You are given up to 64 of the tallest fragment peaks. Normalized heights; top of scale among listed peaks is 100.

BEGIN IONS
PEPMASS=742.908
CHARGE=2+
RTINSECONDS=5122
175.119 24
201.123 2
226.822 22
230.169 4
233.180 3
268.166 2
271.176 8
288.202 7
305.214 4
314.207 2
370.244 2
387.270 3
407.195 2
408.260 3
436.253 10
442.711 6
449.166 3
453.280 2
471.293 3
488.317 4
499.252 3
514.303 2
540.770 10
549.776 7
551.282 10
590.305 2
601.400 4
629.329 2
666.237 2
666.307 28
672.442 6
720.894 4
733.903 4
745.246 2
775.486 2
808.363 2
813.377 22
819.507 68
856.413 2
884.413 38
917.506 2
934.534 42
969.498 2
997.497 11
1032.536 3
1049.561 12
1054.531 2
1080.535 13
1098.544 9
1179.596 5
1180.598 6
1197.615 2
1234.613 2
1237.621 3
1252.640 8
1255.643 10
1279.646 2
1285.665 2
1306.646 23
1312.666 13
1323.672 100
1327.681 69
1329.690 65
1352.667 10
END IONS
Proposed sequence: [+304.2071]-MDDFALTVLR (secure)
Chemical formula: C60[13C]7H110N14[15N]2O19S
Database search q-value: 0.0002
Source protein: DoxD-like family protein (doxD, Q6MPS7)
Residues: 28-37
Organism: Bdellovibrio bacteriovorus
Measured neutral mass: 1483.801 Da
Residues whose order the peaks leave open: none
Identified fragments: y1 = 175.119, y2 = 288.202, y3 = 387.270, y4 = 488.317, y5 = 601.400, y6 = 672.442, y7 = 819.507, y8 = 934.534, y9 = 1049.561, b1 = 436.253, b2 = 551.282, b3 = 666.307, b4 = 813.377, b5 = 884.413, b6 = 997.497, b7 = 1098.544, b8 = 1197.615, y2-NH3 = 271.176, y3-NH3 = 370.244, y4-NH3 = 471.293, y8-NH3 = 917.506, y9-NH3 = 1032.536, b7-H2O = 1080.535, b8-H2O = 1179.596, a1 = 408.260, a5 = 856.413, a6 = 969.498, parent-H2O++ = 733.903, int(TV) = 201.123, int(LTV) = 314.207, int(DDFA) = 449.166, whole tag = 305.214, b8-H2O isotope = 1180.598

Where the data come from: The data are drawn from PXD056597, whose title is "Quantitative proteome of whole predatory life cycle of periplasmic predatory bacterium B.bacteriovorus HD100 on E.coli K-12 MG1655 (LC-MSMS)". The sample was sourced from Bdellovibrio bacteriovorus HD100. Recorded for this sample: strain: HD100 and K-12 MG1655; material: cell pellet; genotype: wild type; medium: Ca/HEPES buffer. Digested with trypsin. Instrument for these spectra: Orbitrap Fusion Lumos.